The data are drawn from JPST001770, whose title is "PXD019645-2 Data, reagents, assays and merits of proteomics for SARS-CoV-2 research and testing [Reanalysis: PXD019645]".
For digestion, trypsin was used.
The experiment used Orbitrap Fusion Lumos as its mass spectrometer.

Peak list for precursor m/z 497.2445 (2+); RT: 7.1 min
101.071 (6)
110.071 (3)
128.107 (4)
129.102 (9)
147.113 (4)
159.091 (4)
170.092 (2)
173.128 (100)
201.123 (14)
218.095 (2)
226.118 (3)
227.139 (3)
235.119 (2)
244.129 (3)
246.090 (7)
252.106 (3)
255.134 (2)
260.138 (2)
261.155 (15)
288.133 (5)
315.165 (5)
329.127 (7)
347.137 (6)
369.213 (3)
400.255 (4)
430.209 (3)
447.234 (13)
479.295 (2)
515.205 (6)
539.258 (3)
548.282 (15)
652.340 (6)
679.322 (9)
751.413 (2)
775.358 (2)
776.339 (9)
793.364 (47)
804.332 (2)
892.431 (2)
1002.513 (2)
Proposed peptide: TVNMTWNK - secure
Elemental formula: C43H68N12O13S
Intensity explained: 83%
Bond coverage: 7 of 7
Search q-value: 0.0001
Neutral mass: 992.474 Da
Order taken from the database: none
Peaks accounted for:
129.10  y1-H2O
147.11  y1
159.09  immonium W
173.13  a2
201.12  b2
218.10  int(NM-CO)
244.13  y2-NH3
246.09  int(NM)
260.14  int(TW-CO)
261.16  y2
288.13  int(TW)
315.17  b3
329.13  int(NMT-H2O)
347.14  int(NMT)
430.21  y3-NH3
447.23  y3
548.28  y4
679.32  y5
775.36  y6-H2O
776.34  y6-NH3
793.36  y6
892.43  y7